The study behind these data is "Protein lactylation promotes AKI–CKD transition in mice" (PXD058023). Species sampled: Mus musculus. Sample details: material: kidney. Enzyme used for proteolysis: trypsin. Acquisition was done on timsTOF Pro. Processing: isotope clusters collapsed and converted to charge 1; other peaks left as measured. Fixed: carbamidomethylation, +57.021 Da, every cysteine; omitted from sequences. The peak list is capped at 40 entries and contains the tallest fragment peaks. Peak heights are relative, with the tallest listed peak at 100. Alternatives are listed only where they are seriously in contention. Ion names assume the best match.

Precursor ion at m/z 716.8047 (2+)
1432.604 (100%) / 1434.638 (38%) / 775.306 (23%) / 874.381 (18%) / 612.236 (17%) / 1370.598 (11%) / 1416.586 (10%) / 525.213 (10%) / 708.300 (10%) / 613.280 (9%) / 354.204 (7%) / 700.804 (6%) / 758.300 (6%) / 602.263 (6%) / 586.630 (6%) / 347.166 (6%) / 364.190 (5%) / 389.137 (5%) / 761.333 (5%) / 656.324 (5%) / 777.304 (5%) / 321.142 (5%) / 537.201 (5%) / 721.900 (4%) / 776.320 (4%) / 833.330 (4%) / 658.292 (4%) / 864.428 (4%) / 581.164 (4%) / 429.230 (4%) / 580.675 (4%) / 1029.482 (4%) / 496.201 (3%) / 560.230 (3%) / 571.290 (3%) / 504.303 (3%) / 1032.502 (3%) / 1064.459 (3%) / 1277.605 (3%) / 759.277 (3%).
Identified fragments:
- y4, 525.21
- y5 +S, 612.24
- y6 +Y, 775.31
- y7 +V, 874.38
- y9(2+) +DK[hydroxyisobutyryl], 602.26
- b5, 658.29
- y3-18, 347.17
- b5-17(2+), 321.14
- parent-17(2+), 708.30
- int(DK[hydroxyisobutyryl]V), 429.23
ID: DNDK[hydroxyisobutyryl]VYSCSMK
ID confidence: probable
Error: -4.3 ppm | Explained intensity: 27% | Backbone bonds with an ion: 5 of 10 | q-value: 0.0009 | Source protein: Leucine-rich PPR motif-containing protein, mitochondrial (Lrpprc, Q6PB66) | Order taken from the database: D1-N2, D3-K4, C8-K11